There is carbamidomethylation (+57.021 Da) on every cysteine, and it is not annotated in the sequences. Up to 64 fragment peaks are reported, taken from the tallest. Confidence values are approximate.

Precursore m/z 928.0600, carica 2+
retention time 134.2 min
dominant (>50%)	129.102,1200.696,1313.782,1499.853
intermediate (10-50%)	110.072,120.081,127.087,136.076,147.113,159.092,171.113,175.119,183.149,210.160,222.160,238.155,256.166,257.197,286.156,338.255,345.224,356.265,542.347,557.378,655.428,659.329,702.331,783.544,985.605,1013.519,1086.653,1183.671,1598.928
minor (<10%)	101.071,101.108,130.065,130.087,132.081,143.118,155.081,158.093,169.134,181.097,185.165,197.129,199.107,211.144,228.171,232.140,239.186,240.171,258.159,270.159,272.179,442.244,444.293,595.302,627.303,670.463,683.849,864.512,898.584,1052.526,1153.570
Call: KKVWINTSDIILVGLR
Conf.: near certain
Chemical formula: C86H147N23O22
Calculated monoisotopic mass: 1854.1091 Da
Share of listed intensity explained: 57%
Backbone bonds with an ion: 12 of 15
Observed mass: 1854.105 Da
Residues whose order the peaks leave open: S8-D9, G14-L15
What each peak is: 101.108 (a1), 143.118 (GL-28 internal), 158.093 (y1-17), 159.092 (imm. W), 171.113 (GL internal), 175.119 (y1), 228.171 (KV internal), 239.186 (b2-18), 240.171 (b2-17), 257.197 (b2), 258.159 (VW-28 internal), 286.156 (VW internal), 338.255 (b3-18), 345.224 (y3), 356.265 (b3), 444.293 (y4), 542.347 (b4), 557.378 (y5), 655.428 (b5), 670.463 (y6), 783.544 (y7), 985.605 (y9), 1086.653 (y10), 1183.671 (y11-17), 1200.696 (y11), 1313.782 (y12), 1499.853 (y13), 1598.928 (y14)

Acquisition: Biological source: Homo sapiens. Breast tumor biopsy proteomes were interpreted against reference proteome profiles of primary mammary fibroblasts (quiescent, TGFβ- or IL-1β-treated) and of a breast carcinoma cell line. This dataset holds the reference profile of untreated ZR-75-1 breast cancer cells, cytoplasmic fraction, analysed by label-free shotgun proteomics. Experimental condition: strain: ZR-75-1; material: cultured breast cancer cells; health: breast carcinoma cell line; method: label-free LC-MS/MS, Q Exactive. Proteolysis was carried out with trypsin. These are HCD spectra.